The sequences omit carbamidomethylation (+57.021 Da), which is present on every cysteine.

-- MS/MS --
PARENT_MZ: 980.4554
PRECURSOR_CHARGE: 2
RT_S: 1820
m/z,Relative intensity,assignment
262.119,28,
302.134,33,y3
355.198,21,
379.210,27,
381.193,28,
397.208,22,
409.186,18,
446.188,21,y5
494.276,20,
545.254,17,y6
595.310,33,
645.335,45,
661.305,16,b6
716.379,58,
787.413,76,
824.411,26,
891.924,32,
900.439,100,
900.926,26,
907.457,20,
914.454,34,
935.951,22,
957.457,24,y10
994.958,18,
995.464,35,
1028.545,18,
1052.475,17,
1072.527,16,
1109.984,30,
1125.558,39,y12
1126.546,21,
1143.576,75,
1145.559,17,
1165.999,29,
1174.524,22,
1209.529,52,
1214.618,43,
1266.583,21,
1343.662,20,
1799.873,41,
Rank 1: MEMGLVSSPAPVSEVGSGPE
Probability correct: 90%
Mass error: -0.1 ppm
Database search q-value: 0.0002
From protein: PspA/IM30 family protein (MXAN_5703, Q1D0I2)
Taxon: Myxococcus xanthus
Order not shown by the fragments: M1-V6, P9-A10, P11-E14, G16-S17, G18-E20

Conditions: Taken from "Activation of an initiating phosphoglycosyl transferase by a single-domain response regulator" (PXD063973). Organism(s): Myxococcus xanthus DK 1622. Sample conditions: strain: DK1622 background; material: cells. The digest was prepared with trypsin. Acquisition details: instrument Orbitrap Exploris 480, fragmentation HCD.